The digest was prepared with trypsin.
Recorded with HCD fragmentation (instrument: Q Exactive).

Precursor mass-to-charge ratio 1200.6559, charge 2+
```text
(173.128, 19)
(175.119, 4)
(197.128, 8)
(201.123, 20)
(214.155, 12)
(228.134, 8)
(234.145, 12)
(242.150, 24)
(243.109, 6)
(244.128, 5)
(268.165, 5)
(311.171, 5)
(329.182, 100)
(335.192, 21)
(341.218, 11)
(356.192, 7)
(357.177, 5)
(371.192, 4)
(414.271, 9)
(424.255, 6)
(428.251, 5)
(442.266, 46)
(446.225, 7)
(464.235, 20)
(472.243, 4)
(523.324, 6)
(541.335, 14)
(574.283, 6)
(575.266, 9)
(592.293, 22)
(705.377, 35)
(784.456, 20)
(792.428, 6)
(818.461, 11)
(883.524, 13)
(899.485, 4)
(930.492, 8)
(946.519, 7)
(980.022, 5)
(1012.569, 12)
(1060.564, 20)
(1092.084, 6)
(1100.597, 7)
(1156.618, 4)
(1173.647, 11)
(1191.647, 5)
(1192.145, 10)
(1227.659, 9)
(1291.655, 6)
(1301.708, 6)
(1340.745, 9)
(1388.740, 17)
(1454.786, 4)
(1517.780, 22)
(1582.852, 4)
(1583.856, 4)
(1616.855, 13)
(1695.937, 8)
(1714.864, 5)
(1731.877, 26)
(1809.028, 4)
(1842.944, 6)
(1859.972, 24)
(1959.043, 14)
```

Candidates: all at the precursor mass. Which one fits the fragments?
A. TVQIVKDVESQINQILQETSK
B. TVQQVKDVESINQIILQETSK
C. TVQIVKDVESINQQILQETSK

A
Number of matched b and y ions: 32 for A, 14 for B and 28 for C.

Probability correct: 99%
Fragment annotation: 173.128: a2+, 201.123: b2+, 214.155: QI-CO internal, 228.134: VQ internal, 234.145: y2+, 242.150: QI internal, 243.109: NQ internal, 244.128: KD internal, 311.171: b3-H2O+, 329.182: b3+, 335.192: y3+, 341.218: VQI internal, 356.192: QIN internal, 371.192: LQE internal, 414.271: a4+, 424.255: b4-H2O+, 442.266: b4+, 446.225: y4-H2O+, 464.235: y4+, 472.243: KDVE internal, 523.324: b5-H2O+, 541.335: b5+, 574.283: y5-H2O+, 575.266: y5-NH3+, 592.293: y5+, 705.377: y6+, 784.456: b7+, 818.461: y7+, 883.524: b8+, 930.492: y16++, 946.519: y8+, 980.022: y17++, 1012.569: b9+, 1060.564: y9+, 1092.084: y19-NH3++, 1100.597: y19++, 1156.618: y10-NH3+, 1173.647: y10+, 1191.647: precursor-H2O++, 1192.145: precursor-NH3++, 1227.659: b11+, 1301.708: y11+, 1340.745: b12+, 1388.740: y12+, 1454.786: b13+, 1517.780: y13+, 1582.852: b14+, 1583.856: b14+ isotope, 1616.855: y14+, 1695.937: b15+, 1714.864: y15-NH3+, 1731.877: y15+, 1809.028: b16+, 1842.944: y16-NH3+, 1859.972: y16+, 1959.043: y17+